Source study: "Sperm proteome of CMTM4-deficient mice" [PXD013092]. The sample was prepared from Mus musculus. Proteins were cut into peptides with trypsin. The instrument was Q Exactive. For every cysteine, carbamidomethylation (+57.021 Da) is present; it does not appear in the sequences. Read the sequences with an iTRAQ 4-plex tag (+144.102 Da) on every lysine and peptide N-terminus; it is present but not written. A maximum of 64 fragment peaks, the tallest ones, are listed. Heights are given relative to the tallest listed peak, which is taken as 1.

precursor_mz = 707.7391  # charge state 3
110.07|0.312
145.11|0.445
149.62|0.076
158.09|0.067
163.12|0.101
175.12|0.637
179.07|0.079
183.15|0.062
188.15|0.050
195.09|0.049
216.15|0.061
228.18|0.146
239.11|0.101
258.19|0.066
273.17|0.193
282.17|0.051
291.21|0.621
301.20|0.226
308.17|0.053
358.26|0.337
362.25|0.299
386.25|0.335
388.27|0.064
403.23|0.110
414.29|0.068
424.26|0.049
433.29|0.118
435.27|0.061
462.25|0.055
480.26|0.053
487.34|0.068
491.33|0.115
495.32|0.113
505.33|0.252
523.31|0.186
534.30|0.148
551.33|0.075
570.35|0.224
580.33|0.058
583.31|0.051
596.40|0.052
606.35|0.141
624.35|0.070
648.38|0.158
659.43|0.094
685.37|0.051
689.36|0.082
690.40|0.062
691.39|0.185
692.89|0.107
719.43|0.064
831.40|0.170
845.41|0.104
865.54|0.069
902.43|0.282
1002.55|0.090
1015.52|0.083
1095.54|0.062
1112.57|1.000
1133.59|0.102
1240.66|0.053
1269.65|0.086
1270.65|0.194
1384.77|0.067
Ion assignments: y1 +R = 175.12; y3 +VE = 403.23; y7 = 831.40; y8 +A = 902.43; y9 +I = 1015.52; y10 +P = 1112.57; y11 +K = 1384.77; y11^2 = 692.89; b1 +A = 216.15; b2 +G = 273.17; b3 +I = 386.25; b4 +H = 523.31; b7^2 +TIK = 505.33; y1-NH3 = 158.09; y10-NH3 = 1095.54; b5-H2O = 606.35; b6-H2O = 719.43; a1 = 188.15; a3 = 358.26; a4 = 495.32; int. HT = 239.11; int. GIH = 308.17; int. TIK = 487.34; imm. H = 110.07; intact tag = 145.11
ID: AGIHTIKPIAGNQEVER, 0.99
PTMs: only the fixed ones | Elemental formula: C87[13C]6H157N27[15N]2O27 | Monoisotopic mass: 2120.1946 Da | Cleavages seen: 11 of 16 | Residues whose order the peaks leave open: T5-I6, G11-E14, V15-E16